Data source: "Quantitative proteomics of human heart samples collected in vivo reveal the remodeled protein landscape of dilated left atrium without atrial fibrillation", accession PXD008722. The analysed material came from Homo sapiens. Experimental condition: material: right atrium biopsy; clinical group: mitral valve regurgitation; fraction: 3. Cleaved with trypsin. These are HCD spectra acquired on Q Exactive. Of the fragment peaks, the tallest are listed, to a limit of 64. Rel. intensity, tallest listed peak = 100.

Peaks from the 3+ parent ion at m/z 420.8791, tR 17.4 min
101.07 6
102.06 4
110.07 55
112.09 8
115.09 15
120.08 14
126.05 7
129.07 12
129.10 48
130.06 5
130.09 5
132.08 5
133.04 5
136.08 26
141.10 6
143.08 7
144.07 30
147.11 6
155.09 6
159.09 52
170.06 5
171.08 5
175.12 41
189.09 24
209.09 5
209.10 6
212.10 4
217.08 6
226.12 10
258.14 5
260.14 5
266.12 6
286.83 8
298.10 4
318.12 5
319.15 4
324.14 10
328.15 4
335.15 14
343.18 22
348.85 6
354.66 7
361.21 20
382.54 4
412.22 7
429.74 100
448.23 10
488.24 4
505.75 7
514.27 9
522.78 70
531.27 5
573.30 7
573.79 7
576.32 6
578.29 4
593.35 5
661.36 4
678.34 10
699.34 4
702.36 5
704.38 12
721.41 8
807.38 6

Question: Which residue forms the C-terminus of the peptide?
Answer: R = arginine.

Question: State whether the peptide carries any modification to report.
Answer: No, none to report.

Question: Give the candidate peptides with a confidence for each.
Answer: DTWHQVYRR
ID confidence: very strong

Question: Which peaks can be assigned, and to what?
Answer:
101.07	immonium Q
110.07	immonium H
112.09	immonium R-NH3
136.08	immonium Y
159.09	immonium W
175.12	y(1)
189.09	a(2)
217.08	b(2)
266.12	int HQ
286.83	y(6)^3
324.14	int WH
348.85	y(7)^3
361.21	y(5)^2
382.54	y(8)^3
429.74	y(6)^2
514.27	y(7)-NH3^2
522.78	y(7)^2
573.30	y(8)^2
576.32	y(4)-NH3
593.35	y(4)
704.38	y(5)-NH3
721.41	y(5)